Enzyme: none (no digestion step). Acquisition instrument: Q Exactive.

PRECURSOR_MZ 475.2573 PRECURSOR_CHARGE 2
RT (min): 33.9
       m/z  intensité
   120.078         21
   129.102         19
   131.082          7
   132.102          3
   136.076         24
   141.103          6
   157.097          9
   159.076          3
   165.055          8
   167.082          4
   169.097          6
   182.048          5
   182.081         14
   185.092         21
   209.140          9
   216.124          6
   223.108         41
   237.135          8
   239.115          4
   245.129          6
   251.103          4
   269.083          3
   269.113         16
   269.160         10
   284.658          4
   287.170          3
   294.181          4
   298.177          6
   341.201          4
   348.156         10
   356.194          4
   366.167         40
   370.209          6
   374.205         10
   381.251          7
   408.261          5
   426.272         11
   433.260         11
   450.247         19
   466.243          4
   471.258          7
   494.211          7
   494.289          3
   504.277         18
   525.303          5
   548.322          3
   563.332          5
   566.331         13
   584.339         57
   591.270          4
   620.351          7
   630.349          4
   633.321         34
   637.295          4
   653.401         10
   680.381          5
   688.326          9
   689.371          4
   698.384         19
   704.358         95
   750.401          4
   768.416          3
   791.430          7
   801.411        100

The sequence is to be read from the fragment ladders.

The 2+ precursor at m/z 475.2573 corresponds to a neutral mass of 948.500 Da.

y ions in order from the C-terminus, measured from water plus a proton (19.018):
y1 182.081: +163.063 = Y
y2 269.113: +87.032 = S
y3 366.167: +97.054 = P
y(n) 791.430: +425.263 = a stretch of undetermined residues
The gap from the last y ion to the whole peptide (MH+) is 158.08, which corresponds to a gap consistent with A + S, or G + T

b-ion series, N-terminus onward, starting at 1.007 (a proton):
b2 159.076: +158.069 = a gap consistent with A + S, or G + T
b3 287.170: +128.094 = K
b4 374.205: +87.035 = S
b5 471.258: +97.053 = P
b6 584.339: +113.081 = L/I
b8 768.416: +184.077 = a gap consistent with P + S
Remainder from the last b ion to MH+ minus water: 163.08 = Y

Putting the steps together: [gap 158.069]KSPLPSY. This is not a full sequence. Mass does not tell L from I, so L stands for either.

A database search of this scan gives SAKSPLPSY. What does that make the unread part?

SA accounts for the 158.069 gap (calc. 158.069).
Its calculated mass is 948.492 Da, and the precursor gives 948.500.

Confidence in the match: 99%
Labelled peaks: a2 131.082, immonium Y 136.076, b2 159.076, y1 182.081, y2-H2O 251.103, y2 269.113, b3-H2O 269.160, b3 287.170, SPL internal 298.177, b7²⁺ 341.201, y3-H2O 348.156, b4-H2O 356.194, y3 366.167, b4 374.205, KSPL internal 426.272, prec-H2O²⁺ 466.243, b5 471.258, b6-H2O 566.331, b6 584.339, b8 768.416, y7 791.430